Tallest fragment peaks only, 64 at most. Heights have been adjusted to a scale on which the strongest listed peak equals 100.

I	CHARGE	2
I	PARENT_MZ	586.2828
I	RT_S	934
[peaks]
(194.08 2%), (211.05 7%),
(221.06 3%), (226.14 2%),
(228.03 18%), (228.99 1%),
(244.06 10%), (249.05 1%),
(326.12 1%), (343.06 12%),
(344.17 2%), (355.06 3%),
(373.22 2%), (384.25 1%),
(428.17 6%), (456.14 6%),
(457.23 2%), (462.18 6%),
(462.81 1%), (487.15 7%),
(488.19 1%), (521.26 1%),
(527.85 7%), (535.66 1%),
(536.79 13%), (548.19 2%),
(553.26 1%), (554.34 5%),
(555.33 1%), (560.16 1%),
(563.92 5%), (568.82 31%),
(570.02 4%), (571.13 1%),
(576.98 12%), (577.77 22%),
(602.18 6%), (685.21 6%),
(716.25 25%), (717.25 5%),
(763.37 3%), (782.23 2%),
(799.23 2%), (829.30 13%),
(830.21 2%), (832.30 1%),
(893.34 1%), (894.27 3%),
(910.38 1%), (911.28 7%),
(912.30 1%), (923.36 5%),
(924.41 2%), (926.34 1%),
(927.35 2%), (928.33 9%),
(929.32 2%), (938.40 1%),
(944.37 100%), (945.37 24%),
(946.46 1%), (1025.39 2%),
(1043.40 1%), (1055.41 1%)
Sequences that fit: {"VQDINDNEPK": 0.99}
Calculated monoisotopic mass: 1170.5517 Da
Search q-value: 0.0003
Observed mass: 1170.551 Da
Labelled peaks:
- 244.06: y2
- 487.15: y4
- 602.18: y5
- 716.25: y6
- 829.30: y7
- 944.37: y8
- 536.79: y9 2+
- 228.03: b2
- 343.06: b3
- 456.14: b4
- 685.21: b6
- 928.33: b8
- 355.06: y3-H2O
- 527.85: y9-H2O 2+
- 211.05: b2-NH3
- 911.28: b8-NH3
- 428.17: a4
- 576.98: p-H2O 2+
- 457.23: b4 M+1
- 488.19: y4 M+1
- 717.25: y6 M+1
- 830.21: y7 M+1
- 912.30: b8-NH3 M+1
- 929.32: b8 M+1
- 945.37: y8 M+1

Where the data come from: The sample: run type: standard; material: synthetic tryptic peptide pool. MS instrument: Orbitrap Fusion ETD | fragmentation: CID. Fragment tolerance: 0.5 m/z. These are synthetic peptides, not a digest.